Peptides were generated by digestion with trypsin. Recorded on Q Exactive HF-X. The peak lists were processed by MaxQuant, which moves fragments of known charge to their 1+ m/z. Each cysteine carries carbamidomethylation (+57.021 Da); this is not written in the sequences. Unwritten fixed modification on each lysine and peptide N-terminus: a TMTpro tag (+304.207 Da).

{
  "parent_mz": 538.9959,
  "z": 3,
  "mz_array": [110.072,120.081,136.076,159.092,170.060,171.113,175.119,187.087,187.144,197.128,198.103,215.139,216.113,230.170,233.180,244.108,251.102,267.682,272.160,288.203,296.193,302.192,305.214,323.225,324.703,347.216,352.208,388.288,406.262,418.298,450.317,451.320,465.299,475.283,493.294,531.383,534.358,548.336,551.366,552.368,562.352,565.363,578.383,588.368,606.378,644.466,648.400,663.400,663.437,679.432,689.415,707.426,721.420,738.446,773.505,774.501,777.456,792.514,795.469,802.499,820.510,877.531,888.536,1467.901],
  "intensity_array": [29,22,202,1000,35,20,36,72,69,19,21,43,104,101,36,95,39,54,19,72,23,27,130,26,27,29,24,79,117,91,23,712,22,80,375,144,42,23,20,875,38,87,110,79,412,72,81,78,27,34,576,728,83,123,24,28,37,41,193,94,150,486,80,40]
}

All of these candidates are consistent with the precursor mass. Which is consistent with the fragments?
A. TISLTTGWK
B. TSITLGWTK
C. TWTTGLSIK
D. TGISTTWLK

Answer: B, TSITLGWTK. Matched b and y ions stand at 5 for A, 10 for B, 2 for C and 3 for D.

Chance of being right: 0.99
Labelled peaks: 159.092 [Imm-W], 171.113 [int LG], 187.144 [int IT-CO], 197.128 [int IT-H2O], 215.139 [int IT], 216.113 [int GW-CO], 244.108 [int GW], 267.682 [y2-H2O(2+)], 272.160 [int TLG], 305.214 [whole tag], 406.262 [b1], 451.320 [y1], 465.299 [a2], 475.283 [b2-H2O], 493.294 [b2], 534.358 [y2-H2O], 552.368 [y2], 578.383 [a3], 588.368 [b3-H2O], 606.378 [b3], 679.432 [a4], 689.415 [b4-H2O], 707.426 [b4], 721.420 [y3-NH3], 738.446 [y3], 777.456 [y4-H2O], 792.514 [a5], 795.469 [y4], 802.499 [b5-H2O], 820.510 [b5], 877.531 [b6]